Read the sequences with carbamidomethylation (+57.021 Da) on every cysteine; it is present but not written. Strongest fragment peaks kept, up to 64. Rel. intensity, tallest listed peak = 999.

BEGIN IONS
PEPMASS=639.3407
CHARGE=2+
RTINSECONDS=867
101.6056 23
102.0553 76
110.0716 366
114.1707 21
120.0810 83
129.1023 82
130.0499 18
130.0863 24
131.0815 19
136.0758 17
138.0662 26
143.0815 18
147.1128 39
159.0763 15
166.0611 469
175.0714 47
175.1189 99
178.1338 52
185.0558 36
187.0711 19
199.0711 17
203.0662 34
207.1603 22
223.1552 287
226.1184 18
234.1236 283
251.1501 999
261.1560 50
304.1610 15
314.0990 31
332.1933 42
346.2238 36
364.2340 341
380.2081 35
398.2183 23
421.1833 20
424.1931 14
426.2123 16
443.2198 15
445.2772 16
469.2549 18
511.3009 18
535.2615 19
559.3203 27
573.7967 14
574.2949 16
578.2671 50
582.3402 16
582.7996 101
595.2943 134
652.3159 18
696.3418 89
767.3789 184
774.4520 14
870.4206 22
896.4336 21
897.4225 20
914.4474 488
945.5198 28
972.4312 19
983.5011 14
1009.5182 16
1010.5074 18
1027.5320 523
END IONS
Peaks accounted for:
mz,ion
175.1189,y1 +R
304.1610,y2 +E
595.2943,y5 +PGH
696.3418,y6 +T
767.3789,y7 +A
914.4474,y8 +F
1027.5320,y9 +L
582.7996,y10++ +H
251.1501,b2 +IH
364.2340,b3 +L
511.3009,b4 +F
582.3402,b5 +A
424.1931,y3-NH3
578.2671,y5-NH3
896.4336,y8-H2O
897.4225,y8-NH3
1009.5182,y9-H2O
1010.5074,y9-NH3
573.7967,y10-H2O++
346.2238,b3-H2O
223.1552,a2
398.2183,int. HLF
421.1833,int. PGHE
469.2549,int. HLFA
102.0553,immonium E
110.0716,immonium H
120.0810,immonium F
574.2949,y10-H2O++ isotope
Likeliest peptide: IHLFATPGHER
Est. probability: 99%
Alternatives: n/a
Mods: none
Precursor mass error: -0.6 ppm
Backbone bonds with an ion: 8 of 10
Source protein: Uncharacterized protein MTH_765 (MTH_765, O26859)
Protein positions: 54-64
Neutral mass: 1276.667 Da
Residues whose order the peaks leave open: P7-H9

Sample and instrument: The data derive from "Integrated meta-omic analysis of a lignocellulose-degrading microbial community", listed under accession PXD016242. Conditions of this sample: organism: SEM1b microbial consortium (Ruminiclostridium thermocellum, Coprothermobacter proteolyticus, Methanothermobacter thermautotrophicus and others); material: cells from culture; medium: spruce cellulose medium; time: 13 h. enzyme=trypsin. For these measurements the instrument was Q Exactive and fragmentation was done by HCD.